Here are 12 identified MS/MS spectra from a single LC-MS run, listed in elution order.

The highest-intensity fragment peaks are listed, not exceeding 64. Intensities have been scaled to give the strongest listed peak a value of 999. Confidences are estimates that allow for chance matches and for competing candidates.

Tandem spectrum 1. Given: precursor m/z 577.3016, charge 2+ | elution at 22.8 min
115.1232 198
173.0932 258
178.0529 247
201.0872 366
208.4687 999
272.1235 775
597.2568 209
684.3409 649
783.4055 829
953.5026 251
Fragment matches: {"684.34": "y_6", "783.41": "y_7", "953.50": "y_9", "201.09": "b_2", "272.12": "b_3", "173.09": "a_2"}
Hits:
  AEAVVATHAER (prob. 90%)
PTMs: none | Calculated mass: 1152.5887 Da | Precursor mass error: -0.1 ppm | Bond coverage: 4 of 10

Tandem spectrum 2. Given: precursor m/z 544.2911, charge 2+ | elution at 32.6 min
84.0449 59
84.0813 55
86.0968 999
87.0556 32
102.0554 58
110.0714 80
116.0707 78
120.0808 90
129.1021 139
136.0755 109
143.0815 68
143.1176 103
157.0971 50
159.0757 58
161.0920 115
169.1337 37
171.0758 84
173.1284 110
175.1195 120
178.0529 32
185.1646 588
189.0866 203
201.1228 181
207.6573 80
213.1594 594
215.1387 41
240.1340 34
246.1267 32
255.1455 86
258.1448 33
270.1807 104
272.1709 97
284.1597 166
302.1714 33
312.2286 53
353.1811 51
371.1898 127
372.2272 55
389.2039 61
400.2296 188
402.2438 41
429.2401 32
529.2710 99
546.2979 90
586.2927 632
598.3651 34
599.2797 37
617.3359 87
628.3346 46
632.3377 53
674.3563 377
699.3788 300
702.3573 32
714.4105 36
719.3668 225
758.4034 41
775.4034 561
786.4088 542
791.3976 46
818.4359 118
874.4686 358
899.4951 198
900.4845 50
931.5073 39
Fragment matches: {"175.12": "y_1", "272.17": "y_2", "400.23": "y_4", "529.27": "y_5", "586.29": "y_6", "699.38": "y_7", "786.41": "y_8", "899.50": "y_9", "189.09": "b_2", "302.17": "b_3", "389.20": "b_4", "255.15": "y_2-NH3", "171.08": "b_2-H2O", "284.16": "b_3-H2O", "371.19": "b_4-H2O", "161.09": "a_2", "173.13": "int LS-CO", "201.12": "int LS", "215.14": "int TL", "240.13": "int SLG-H2O", "258.14": "int SLG", "84.04": "immonium E-H2O", "86.10": "immonium L/I", "102.06": "immonium E"}
Hits:
  STLSLGEGAPR (prob. 99%)
PTMs: none | Calculated mass: 1086.5669 Da | Precursor mass error: +0.7 ppm | Bond coverage: 8 of 10
Further peaks fit a co-eluting peptide: VLVTGAGSGIGR (2+, m/z 543.82): b_2 213.16, b_3 312.23, y_4 402.24, y_6 546.30, y_7 617.34, y_8 674.36, y_9 775.40, y_10 874.47

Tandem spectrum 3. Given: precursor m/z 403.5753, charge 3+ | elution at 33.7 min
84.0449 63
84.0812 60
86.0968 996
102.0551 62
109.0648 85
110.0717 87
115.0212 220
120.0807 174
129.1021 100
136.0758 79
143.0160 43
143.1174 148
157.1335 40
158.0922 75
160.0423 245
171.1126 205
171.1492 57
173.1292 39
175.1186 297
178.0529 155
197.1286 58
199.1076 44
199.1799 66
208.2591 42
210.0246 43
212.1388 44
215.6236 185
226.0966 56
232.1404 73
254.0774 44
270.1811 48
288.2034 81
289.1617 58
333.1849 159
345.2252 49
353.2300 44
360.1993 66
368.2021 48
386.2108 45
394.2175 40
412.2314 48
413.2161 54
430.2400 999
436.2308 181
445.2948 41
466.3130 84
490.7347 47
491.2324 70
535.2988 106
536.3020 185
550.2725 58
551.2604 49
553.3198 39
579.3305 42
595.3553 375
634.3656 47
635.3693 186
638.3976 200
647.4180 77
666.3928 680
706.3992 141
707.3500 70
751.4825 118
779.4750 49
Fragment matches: {"175.12": "y_1", "232.14": "y_2", "333.18": "y_3", "430.24": "y_4", "215.62": "y_4 2+", "353.23": "b_3", "466.31": "b_4", "595.36": "b_5", "666.39": "b_6", "779.48": "b_7", "158.09": "y_1-NH3", "412.23": "y_4-H2O", "413.22": "y_4-NH3", "638.40": "a_6", "751.48": "a_7", "171.11": "int PT-CO", "197.13": "int PV", "199.11": "int PT", "84.04": "immonium E-H2O", "86.10": "immonium L/I", "102.06": "immonium E"}
Hits:
  RPVIEAIPTGR (prob. 99%)
PTMs: none | Calculated mass: 1207.7037 Da | Precursor mass error: +0.3 ppm | Bond coverage: 8 of 10

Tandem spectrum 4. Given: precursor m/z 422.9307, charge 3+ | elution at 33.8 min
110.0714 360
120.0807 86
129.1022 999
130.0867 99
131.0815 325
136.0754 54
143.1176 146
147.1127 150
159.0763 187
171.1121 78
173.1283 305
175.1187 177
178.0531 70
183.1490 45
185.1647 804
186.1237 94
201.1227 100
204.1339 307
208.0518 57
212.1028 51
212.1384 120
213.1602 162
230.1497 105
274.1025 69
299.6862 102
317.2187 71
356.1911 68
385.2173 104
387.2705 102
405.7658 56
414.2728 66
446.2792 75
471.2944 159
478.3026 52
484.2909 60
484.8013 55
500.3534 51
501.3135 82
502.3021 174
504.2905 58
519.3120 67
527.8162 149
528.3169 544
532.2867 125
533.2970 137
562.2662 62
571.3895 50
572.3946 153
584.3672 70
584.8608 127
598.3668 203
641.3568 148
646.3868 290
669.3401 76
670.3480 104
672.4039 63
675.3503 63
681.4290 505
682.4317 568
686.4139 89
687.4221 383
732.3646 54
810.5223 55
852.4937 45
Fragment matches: {"147.11": "y_1", "204.13": "y_2", "317.22": "y_3", "414.27": "y_4", "471.29": "y_5", "681.43": "y_7", "527.82": "y_11 2+", "213.16": "b_2", "129.10": "y_1-H2O", "130.09": "y_1-NH3", "186.12": "y_2-H2O", "185.16": "a_2", "478.30": "int PLGPL"}
Hits:
  VLSGTKPLGPLGK (prob. 99%)
PTMs: none | Calculated mass: 1265.7707 Da | Precursor mass error: -0.4 ppm | Bond coverage: 7 of 12
Further peaks fit a co-eluting peptide: SADALLVR (2+, m/z 422.75): b_2 159.08, y_1 175.12, b_3 274.10, y_3 387.27, y_4 500.35, y_5 571.39

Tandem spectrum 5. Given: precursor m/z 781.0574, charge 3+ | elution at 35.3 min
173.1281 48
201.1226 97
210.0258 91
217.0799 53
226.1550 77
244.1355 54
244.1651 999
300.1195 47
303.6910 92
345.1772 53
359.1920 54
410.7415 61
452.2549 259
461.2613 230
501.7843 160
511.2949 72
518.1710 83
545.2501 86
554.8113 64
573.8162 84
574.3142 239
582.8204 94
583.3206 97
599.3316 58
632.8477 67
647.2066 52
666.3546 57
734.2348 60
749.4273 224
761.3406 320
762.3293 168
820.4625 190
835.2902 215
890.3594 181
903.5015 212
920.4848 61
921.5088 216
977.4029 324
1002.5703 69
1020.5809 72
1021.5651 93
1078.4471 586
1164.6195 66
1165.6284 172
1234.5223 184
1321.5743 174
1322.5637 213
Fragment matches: {"244.17": "y_2", "359.19": "y_3", "545.25": "y_5", "761.34": "y_7", "890.36": "y_8", "977.40": "y_9", "1078.45": "y_10", "1234.52": "y_12", "1321.57": "y_13", "749.43": "b_7", "820.46": "b_8", "410.74": "b_8 2+", "921.51": "b_9", "461.26": "b_9 2+", "1020.58": "b_10", "1164.62": "b_12", "582.82": "b_12 2+", "226.16": "y_2-H2O", "903.50": "b_9-H2O", "452.25": "b_9-H2O 2+", "1002.57": "b_10-H2O", "501.78": "b_10-H2O 2+", "573.82": "b_12-H2O 2+", "574.31": "b_12-NH3 2+", "173.13": "int TV-CO", "201.12": "int TV", "217.08": "int SE", "345.18": "int TVSG", "583.32": "b_12 2+ M+1"}
Hits:
  KVVHDAVATVSGVTSESEGEDPK (prob. 99%)
PTMs: none | Calculated mass: 2340.1445 Da | Precursor mass error: +2.5 ppm | Bond coverage: 13 of 22

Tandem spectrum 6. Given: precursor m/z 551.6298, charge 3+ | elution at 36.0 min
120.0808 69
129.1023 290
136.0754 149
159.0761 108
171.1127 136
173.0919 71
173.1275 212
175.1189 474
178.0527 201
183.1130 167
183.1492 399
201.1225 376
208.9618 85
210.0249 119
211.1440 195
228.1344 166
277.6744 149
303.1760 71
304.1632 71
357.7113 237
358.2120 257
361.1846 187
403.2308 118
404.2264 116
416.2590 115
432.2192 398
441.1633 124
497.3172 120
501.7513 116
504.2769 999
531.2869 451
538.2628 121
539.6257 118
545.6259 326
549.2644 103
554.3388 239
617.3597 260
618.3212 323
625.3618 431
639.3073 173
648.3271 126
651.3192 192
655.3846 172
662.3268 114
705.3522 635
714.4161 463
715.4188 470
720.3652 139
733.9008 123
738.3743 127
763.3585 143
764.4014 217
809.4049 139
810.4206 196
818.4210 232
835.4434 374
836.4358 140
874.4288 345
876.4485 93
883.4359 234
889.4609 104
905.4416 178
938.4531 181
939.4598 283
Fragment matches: {"175.12": "y_1", "304.16": "y_2", "361.18": "y_3", "432.22": "y_4", "531.29": "y_5", "618.32": "y_6", "705.35": "y_7", "889.46": "y_9", "651.32": "b_7", "764.40": "b_8", "835.44": "b_9", "545.63": "p-H2O 3+", "228.13": "int VAG"}
Hits:
  AQGHGTVIALSSVAGER (prob. 99%)
PTMs: none | Calculated mass: 1651.8642 Da | Precursor mass error: +2.0 ppm | Bond coverage: 10 of 16
Further peaks fit a co-eluting peptide: GTLEHTVAEPITVER (3+, m/z 551.29): b_2 159.08, y_3 403.23, y_4 504.28, b_5 538.26, y_5 617.36, b_6 639.31, y_6 714.42, b_7 738.37, b_9 938.45

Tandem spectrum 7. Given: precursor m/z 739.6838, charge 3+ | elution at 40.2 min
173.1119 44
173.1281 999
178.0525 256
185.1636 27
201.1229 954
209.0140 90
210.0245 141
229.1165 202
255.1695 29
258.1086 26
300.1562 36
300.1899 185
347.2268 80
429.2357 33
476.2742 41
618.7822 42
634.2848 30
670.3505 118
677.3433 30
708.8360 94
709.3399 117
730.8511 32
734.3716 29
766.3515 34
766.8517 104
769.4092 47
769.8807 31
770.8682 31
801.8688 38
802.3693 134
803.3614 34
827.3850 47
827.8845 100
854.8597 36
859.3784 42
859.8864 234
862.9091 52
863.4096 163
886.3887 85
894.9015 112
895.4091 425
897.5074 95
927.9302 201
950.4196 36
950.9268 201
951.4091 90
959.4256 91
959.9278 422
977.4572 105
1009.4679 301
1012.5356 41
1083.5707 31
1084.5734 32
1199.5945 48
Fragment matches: {"347.23": "y_3", "476.27": "y_4", "670.35": "y_6", "769.41": "y_7", "897.51": "y_8", "1012.54": "y_9", "1083.57": "y_10", "708.84": "y_13 2+", "766.35": "y_14 2+", "801.87": "y_15 2+", "859.38": "y_16 2+", "894.90": "y_17 2+", "959.43": "y_18 2+", "201.12": "b_2", "300.19": "b_3", "429.24": "b_4", "827.39": "y_16-CH4SO 2+", "886.39": "y_17-NH3 2+", "950.42": "y_18-H2O 2+", "950.93": "y_18-NH3 2+", "173.13": "a_2", "229.12": "int VE", "258.11": "int ADA", "300.16": "int VEA", "709.34": "y_13 2+ M+1", "1084.57": "y_10 M+1"}
Hits:
  SLVEADADAM[Oxidation]DADKVGHETVK (prob. 99%)
PTMs: oxidation on M10 | Calculated mass: 2216.0267 Da | Precursor mass error: +1.3 ppm | Bond coverage: 14 of 20

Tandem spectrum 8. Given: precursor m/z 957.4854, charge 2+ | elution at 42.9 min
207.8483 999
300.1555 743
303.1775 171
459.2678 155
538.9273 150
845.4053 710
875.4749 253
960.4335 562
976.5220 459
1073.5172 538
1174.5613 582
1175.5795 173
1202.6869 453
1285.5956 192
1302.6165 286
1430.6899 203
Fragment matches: {"303.18": "y_2", "459.27": "y_4", "845.41": "y_8", "960.43": "y_9", "1073.52": "y_10", "1174.56": "y_11", "1302.62": "y_12", "1430.69": "y_13", "300.16": "b_3", "1285.60": "y_12-NH3"}
Hits:
  IGELAQQTLDGAEEGVQR (prob. 99%)
PTMs: none | Calculated mass: 1912.9490 Da | Precursor mass error: +3.8 ppm | Bond coverage: 9 of 17

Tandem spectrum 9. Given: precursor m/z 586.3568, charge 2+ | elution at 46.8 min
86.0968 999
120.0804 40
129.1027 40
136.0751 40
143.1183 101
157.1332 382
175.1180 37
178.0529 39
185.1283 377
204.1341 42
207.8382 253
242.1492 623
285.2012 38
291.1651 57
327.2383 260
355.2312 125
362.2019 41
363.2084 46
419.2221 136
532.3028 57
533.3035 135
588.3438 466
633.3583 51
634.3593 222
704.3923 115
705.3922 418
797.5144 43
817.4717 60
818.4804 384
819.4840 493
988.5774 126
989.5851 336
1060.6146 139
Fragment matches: {"204.13": "y_2", "291.17": "y_3", "362.20": "y_4", "419.22": "y_5", "532.30": "y_6", "633.36": "y_7", "704.39": "y_8", "817.47": "y_9", "185.13": "b_2", "242.15": "b_3", "355.23": "b_4", "129.10": "y_1-H2O", "157.13": "a_2", "327.24": "a_4", "86.10": "immonium L/I"}
Hits:
  LAGLLATLGASGK (prob. 99%)
PTMs: none | Calculated mass: 1170.6972 Da | Precursor mass error: +1.6 ppm | Bond coverage: 10 of 12

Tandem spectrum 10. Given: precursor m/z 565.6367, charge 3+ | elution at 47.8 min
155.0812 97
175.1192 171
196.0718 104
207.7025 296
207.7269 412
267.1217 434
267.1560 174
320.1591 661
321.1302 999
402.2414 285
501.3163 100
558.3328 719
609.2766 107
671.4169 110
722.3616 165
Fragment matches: {"175.12": "y_1", "402.24": "y_4", "501.32": "y_5", "558.33": "y_6", "671.42": "y_7", "609.28": "b_5", "722.36": "b_6"}
Hits:
  DHGLWLAGSSLGVGAVR (prob. 90%)
PTMs: none | Calculated mass: 1693.8900 Da | Precursor mass error: -1.0 ppm | Bond coverage: 7 of 16

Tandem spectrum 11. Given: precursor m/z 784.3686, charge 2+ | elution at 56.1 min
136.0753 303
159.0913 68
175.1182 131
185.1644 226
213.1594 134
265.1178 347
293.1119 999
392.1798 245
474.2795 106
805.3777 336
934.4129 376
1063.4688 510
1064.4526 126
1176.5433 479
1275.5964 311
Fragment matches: {"175.12": "y_1", "474.28": "y_3", "805.38": "y_6", "934.41": "y_7", "1063.47": "y_8", "1176.54": "y_9", "293.11": "b_2", "392.18": "b_3", "265.12": "a_2", "185.16": "int VL-CO", "213.16": "int VL", "136.08": "immonium Y", "159.09": "immonium W"}
Hits:
  YEVLEESEDWLR (prob. 99%)
PTMs: none | Calculated mass: 1566.7202 Da | Precursor mass error: +1.6 ppm | Bond coverage: 7 of 11

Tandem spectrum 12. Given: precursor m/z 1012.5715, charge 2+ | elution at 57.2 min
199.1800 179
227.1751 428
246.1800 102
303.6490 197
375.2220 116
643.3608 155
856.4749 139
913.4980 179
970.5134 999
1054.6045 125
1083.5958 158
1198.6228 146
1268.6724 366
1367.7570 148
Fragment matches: {"246.18": "y_2", "375.22": "y_3", "856.47": "y_8", "913.50": "y_9", "970.51": "y_10", "1083.60": "y_11", "1268.67": "y_13", "1367.76": "y_14", "227.18": "b_2", "1054.60": "b_10", "199.18": "a_2"}
Hits:
  IILTTDVANLGGPGDIVEVK (prob. 90%)
PTMs: none | Calculated mass: 2023.1201 Da | Precursor mass error: +4.1 ppm | Bond coverage: 9 of 19

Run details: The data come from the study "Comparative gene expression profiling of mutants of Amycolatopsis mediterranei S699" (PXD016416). Taxonomy: Amycolatopsis mediterranei S699. Recorded for this sample: material: cells. The protease here was trypsin. The data come from Q Exactive.